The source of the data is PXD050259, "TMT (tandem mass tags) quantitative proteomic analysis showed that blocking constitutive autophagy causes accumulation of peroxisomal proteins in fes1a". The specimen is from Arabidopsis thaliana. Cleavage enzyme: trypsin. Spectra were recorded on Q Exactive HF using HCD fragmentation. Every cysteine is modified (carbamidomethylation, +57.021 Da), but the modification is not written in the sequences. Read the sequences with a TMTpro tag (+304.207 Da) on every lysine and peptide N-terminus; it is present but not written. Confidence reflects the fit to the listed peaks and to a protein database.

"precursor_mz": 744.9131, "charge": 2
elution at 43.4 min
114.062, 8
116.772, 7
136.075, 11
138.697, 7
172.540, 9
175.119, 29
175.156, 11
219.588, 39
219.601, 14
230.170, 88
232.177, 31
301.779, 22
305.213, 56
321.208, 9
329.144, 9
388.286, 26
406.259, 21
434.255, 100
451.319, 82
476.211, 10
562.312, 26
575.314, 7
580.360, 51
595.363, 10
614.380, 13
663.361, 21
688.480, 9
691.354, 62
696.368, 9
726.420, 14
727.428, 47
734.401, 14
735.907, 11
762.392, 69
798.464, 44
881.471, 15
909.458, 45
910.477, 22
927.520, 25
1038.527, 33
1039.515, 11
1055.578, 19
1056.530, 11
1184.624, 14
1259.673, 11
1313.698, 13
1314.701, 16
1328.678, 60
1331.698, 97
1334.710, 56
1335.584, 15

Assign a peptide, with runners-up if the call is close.
EQEAFEK
Reliability: very strong, 99%
Other candidates: n/a

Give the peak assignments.
305.213 = tag ion, 329.144 = QEA internal, 406.259 = a1, 434.255 = b1, 451.319 = y1, 476.211 = QEAF internal, 562.312 = b2, 580.360 = y2, 663.361 = a3, 691.354 = b3, 727.428 = y3, 734.401 = a4, 735.907 = precursor-18^2, 762.392 = b4, 798.464 = y4, 881.471 = a5, 909.458 = b5, 910.477 = y5-17

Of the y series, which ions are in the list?
y1, y2, y3 and y4.

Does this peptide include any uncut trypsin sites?
The peptide contains none.

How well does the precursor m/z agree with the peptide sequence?
The m/z calculates to 744.9131, so the error is 0.0 ppm.

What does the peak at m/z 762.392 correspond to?
Ion b4 is the peak at m/z 762.392: the first 4 residues (EQEA), charge 1+.